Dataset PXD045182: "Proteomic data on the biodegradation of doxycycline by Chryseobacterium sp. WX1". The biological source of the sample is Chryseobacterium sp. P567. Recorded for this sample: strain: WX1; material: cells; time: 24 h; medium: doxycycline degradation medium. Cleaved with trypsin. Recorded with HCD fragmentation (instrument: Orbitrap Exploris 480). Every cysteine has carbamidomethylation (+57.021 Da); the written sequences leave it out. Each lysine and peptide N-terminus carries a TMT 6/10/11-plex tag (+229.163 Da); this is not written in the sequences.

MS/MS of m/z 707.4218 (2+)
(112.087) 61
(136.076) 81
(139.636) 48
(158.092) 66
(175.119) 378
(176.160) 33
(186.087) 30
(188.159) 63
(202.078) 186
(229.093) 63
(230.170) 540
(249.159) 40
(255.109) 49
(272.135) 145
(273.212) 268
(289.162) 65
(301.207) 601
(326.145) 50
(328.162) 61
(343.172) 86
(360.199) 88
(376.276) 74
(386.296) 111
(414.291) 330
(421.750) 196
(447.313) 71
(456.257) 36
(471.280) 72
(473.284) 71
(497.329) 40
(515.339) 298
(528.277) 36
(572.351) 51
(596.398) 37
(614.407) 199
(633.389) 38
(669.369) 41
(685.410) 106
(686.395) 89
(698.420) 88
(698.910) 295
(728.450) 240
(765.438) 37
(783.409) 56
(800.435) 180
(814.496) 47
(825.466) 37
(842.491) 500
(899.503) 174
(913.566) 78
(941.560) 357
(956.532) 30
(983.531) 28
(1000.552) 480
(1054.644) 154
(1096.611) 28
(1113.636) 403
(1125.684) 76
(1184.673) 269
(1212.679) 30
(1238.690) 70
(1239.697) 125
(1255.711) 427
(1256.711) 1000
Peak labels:
- y1+, 175.119
- y2+, 289.162
- y3+, 360.199
- y4+, 473.284
- y5+, 572.351
- y6+, 686.395
- y7+, 800.435
- y8+, 899.503
- y9+, 1000.552
- y10+, 1113.636
- b1+, 301.207
- b2+, 414.291
- b3+, 515.339
- b4+, 614.407
- b5+, 728.450
- b6+, 842.491
- b7+, 941.560
- b8+, 1054.644
- b9+, 1125.684
- y1-NH3+, 158.092
- y2-NH3+, 272.135
- y3-NH3+, 343.172
- y4-NH3+, 456.257
- y6-NH3+, 669.369
- y7-NH3+, 783.409
- y9-NH3+, 983.531
- y10-NH3+, 1096.611
- b3-H2O+, 497.329
- b4-H2O+, 596.398
- b6-NH3+, 825.466
- a1+, 273.212
- a2+, 386.296
- a6+, 814.496
- a7+, 913.566
- precursor-H2O++, 698.420
- precursor-NH3++, 698.910
- internal AN, 186.087
- internal NN, 229.093
- internal VNN, 328.162
- imm R-NH3, 112.087
- tag ion, 230.170
Peptide: AITVNNVIANR
Confidence: very high
Next best: none
PTMs: only the fixed ones
Precursor mass error: -0.9 ppm
Observed mass: 1412.829 Da
Residues whose order the peaks leave open: none